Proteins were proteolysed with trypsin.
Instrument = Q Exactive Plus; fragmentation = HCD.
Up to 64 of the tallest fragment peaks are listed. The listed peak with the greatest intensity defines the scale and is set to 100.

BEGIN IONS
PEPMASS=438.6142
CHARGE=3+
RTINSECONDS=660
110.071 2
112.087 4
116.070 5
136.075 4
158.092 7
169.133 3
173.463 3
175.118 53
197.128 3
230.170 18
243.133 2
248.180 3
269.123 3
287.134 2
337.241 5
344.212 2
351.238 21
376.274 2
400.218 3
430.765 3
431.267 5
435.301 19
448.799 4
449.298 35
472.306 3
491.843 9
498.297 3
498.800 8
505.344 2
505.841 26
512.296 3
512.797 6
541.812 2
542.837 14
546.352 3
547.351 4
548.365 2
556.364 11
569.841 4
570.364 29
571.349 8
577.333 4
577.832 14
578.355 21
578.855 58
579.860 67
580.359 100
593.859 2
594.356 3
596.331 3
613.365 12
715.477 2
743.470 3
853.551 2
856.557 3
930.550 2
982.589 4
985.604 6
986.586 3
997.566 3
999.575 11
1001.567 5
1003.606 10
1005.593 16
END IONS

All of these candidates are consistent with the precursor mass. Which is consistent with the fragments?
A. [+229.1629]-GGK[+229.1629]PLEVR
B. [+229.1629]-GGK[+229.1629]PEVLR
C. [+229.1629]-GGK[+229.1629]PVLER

Result: C, [+229.1629]-GGK[+229.1629]PVLER.

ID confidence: almost certain
Fragment assignments:
175.118	y1
613.365	y5
344.212	b2
351.238	b3^2+
449.298	b5^2+
505.841	b6^2+
570.364	b7^2+
158.092	y1-NH3
287.134	y2-NH3
400.218	y3-NH3
498.297	y4-H2O
112.087	imm(R-NH3)
230.170	intact tag